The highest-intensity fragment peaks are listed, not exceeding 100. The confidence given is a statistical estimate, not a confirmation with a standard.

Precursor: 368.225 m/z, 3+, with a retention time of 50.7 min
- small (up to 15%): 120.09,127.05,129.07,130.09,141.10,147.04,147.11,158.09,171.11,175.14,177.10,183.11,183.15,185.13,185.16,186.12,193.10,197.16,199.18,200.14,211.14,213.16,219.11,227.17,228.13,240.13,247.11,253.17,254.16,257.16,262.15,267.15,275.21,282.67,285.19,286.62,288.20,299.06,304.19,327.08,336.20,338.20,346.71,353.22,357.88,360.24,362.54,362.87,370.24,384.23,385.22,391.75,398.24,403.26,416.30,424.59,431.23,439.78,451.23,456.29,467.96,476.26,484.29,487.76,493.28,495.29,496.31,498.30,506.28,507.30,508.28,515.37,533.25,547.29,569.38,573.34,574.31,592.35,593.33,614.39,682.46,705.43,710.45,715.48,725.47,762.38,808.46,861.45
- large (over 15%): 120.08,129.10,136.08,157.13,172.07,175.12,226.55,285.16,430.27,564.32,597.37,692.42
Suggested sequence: IGNLIVW[Dioxidation]KK (prob. 40%)
Marked peaks:
| m/z | ion |
|---|---|
| 147.11 | y1 |
| 275.21 | y2 |
| 493.28 | y3 |
| 592.35 | y4 |
| 705.43 | y5 |
| 353.22 | y5++ |
| 495.29 | y8++ |
| 171.11 | b2 |
| 285.16 | b3 |
| 398.24 | b4 |
| 129.10 | y1-H2O |
| 130.09 | y1-NH3 |
| 267.15 | b3-H2O |
| 257.16 | a3 |
| 370.24 | a4 |

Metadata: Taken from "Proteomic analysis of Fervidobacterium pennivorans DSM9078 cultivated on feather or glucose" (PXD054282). Species: Fervidobacterium pennivorans DSM 9078. Proteins were subjected to digestion with trypsin. These spectra were measured on Orbitrap Exploris 480.